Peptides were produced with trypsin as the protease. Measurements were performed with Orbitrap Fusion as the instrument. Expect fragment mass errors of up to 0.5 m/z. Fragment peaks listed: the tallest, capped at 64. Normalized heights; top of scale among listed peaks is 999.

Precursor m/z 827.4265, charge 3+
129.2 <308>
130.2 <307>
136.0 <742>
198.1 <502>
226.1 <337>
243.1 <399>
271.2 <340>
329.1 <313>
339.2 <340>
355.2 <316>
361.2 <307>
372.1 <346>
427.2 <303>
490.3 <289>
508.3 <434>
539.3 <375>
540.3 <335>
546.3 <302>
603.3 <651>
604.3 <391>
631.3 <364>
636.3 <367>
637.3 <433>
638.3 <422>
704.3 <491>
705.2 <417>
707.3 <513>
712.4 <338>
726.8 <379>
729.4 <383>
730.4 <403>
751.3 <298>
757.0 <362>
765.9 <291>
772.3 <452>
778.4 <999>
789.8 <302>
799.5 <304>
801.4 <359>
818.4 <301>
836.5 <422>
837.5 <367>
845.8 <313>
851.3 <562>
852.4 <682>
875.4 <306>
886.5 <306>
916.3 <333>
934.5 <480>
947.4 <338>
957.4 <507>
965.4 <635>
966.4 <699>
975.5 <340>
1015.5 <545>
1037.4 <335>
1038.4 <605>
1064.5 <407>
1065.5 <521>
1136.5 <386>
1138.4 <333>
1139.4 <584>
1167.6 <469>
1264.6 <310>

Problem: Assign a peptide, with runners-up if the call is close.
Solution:
1. QKEVAVYGVNQEAVEEAQFLTK: very strong

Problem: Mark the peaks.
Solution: y3+ = 361.2; y4+ = 508.3; y5+ = 636.3; y6+ = 707.3; y7+ = 836.5; y8+ = 965.4; y9+ = 1064.5; y11+ = 1264.6; b4++ = 243.1; b7+ = 818.4; b8+ = 875.4; b21++ = 1167.6; y4-H2O+ = 490.3; immonium Y = 136.0

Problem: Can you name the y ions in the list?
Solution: y3, y4, y5, y6, y7, y8, y9 and y11.

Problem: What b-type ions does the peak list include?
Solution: b4, b7, b8 and b21.

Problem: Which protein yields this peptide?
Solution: Thioredoxin-disulfide reductase (Tery_1699, Q114W0), residues 145 to 166.

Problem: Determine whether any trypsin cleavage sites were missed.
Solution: It contains 1, located after K2.